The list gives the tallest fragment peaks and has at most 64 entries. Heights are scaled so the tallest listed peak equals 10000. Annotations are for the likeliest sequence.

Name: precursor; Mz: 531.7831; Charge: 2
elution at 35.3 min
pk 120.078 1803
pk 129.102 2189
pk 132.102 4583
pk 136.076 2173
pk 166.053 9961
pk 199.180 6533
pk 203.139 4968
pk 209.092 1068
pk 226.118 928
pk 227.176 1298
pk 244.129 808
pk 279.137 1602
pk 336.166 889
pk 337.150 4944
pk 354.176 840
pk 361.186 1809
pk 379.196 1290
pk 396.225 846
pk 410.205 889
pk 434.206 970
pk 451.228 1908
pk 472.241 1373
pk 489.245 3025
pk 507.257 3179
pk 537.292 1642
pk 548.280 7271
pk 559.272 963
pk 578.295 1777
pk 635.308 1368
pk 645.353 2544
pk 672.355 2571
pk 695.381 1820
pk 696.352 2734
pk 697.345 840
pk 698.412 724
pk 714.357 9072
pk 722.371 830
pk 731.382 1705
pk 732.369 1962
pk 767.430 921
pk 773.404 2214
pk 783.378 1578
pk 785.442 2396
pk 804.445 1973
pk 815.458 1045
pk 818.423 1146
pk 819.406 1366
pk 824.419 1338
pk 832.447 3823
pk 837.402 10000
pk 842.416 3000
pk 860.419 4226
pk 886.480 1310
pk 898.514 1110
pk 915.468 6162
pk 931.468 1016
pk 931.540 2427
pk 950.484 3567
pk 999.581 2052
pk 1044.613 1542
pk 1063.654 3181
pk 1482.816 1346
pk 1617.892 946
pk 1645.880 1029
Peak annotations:
132.102: y1 +L
203.139: y2 +A
226.118: b2 +QP
354.176: b3 +Q
451.228: b4 +P
548.280: b5 +P
732.369: b7 +PS
860.419: b8 +Q
931.468: b9 +A
209.092: b2-NH3
336.166: b3-H2O
337.150: b3-NH3
434.206: b4-NH3
714.357: b7-H2O
842.416: b8-H2O
379.196: internal-PPPS
410.205: internal-PPSQ
507.257: internal-PPPSQ
578.295: internal-PPPSQA
Proposed peptide: QPQPPPSQAL, 0.99
Modifications: none
Chemical formula: C47H75N13O15
Calculated monoisotopic mass: 1061.5506 Da
Explained intensity: 35%
Bonds covered: 7 of 9
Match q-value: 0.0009
Neutral mass: 1061.552 Da

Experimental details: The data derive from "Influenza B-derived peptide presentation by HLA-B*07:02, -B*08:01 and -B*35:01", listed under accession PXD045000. Sample origin: Homo sapiens. The sample: strain: C1R.B*07:02; material: B-lymphoblastoid cells; genotype: transfected with HLA-B*07:02; treatment: uninfected; extract: HLA class I peptides immunopurified with W6/32 antibody; fraction: pool 8. Digestion: none; peptides measured without protease treatment. Which instrument? Q Exactive.